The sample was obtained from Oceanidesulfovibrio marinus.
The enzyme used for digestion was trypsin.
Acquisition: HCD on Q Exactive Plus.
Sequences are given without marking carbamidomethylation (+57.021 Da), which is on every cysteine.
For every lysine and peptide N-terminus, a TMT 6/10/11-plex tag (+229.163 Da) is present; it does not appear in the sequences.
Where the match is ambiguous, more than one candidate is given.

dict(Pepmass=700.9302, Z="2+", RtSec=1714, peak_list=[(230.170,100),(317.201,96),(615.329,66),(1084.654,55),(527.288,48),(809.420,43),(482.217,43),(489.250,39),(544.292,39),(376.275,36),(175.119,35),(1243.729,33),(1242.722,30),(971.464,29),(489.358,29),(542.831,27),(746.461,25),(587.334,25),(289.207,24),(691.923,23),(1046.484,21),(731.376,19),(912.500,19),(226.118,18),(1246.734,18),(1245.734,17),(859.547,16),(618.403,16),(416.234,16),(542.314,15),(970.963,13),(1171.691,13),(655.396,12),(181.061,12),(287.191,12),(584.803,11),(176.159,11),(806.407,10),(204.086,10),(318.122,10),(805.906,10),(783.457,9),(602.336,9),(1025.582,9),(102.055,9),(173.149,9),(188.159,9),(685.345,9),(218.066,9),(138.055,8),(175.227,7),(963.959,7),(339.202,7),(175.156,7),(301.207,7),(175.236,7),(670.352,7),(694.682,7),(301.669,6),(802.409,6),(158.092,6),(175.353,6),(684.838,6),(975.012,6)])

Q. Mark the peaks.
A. 376.275 is y1 +K, 489.358 is y2 +L, 618.403 is y3 +E, 746.461 is y4 +Q, 859.547 is y5 +I, 1084.654 is y7 +PQ, 542.831 is y7^2+, 317.201 is b1 +S, 542.314 is b3 +PQ, 655.396 is b4 +I, 783.457 is b5 +Q, 912.500 is b6 +E, 1025.582 is b7 +L, 289.207 is a1, 691.923 is precursor-18^2+, 339.202 is int. PQI, 102.055 is imm(E), 230.170 is intact tag

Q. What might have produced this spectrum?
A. SPQIQELK, 99%

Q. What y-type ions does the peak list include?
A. y1, y2, y3, y4, y5 and y7.

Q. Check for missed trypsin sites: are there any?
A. None.